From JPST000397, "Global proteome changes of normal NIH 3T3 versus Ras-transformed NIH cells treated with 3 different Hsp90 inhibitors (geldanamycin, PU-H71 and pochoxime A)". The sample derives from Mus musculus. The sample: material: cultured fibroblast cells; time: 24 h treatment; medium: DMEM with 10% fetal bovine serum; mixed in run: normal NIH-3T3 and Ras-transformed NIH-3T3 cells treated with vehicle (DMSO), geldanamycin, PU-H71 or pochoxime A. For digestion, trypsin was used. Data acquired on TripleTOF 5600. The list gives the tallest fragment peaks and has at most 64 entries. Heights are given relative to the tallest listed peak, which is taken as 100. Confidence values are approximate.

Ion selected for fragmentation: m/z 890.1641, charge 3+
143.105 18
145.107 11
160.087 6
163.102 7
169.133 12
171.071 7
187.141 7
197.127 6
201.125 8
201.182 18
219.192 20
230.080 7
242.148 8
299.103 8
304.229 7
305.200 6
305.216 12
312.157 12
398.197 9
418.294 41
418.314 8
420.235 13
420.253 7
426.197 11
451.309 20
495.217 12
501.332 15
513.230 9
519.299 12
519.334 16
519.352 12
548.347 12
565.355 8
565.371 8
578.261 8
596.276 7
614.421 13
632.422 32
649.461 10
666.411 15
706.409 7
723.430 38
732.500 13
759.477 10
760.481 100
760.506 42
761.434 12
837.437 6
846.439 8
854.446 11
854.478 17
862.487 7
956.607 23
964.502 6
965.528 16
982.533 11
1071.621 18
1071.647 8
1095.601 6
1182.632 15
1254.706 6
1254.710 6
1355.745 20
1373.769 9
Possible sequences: {"[iTRAQ8plex]-LTLQPVDNSTISLQMGTNK[iTRAQ8plex]": "99%"}
PTMs: an iTRAQ 8-plex tag on the N-terminus and an iTRAQ 8-plex tag on K19
Formula: C101[13C]14H198N30[15N]2O37S
Theoretical neutral mass: 2667.4727 Da
Mass error: -0.8 ppm
Intensity explained: 53%
Cleavages seen: 14 of 18
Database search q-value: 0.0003
Organism: Mus musculus
Neutral mass: 2667.470 Da
Ion assignments:
169.13 → internal-PV-28
197.13 → internal-PV
201.13 → internal-IS
242.15 → internal-LQ
312.16 → internal-PVD
418.29 → b1
426.20 → internal-PVDN
501.33 → b2-18
513.23 → internal-PVDNS
519.35 → b2
565.36 → y2
614.42 → b3-18
632.42 → b3
666.41 → y3
706.41 → y4-17
723.43 → y4
760.48 → b4
837.44 → y5-17
854.48 → y5
956.61 → b6
964.50 → y6-18
982.53 → y6
1071.65 → b7
1095.60 → y7
1182.63 → y8
1254.71 → b9-18
1355.75 → b10-18
1373.77 → b10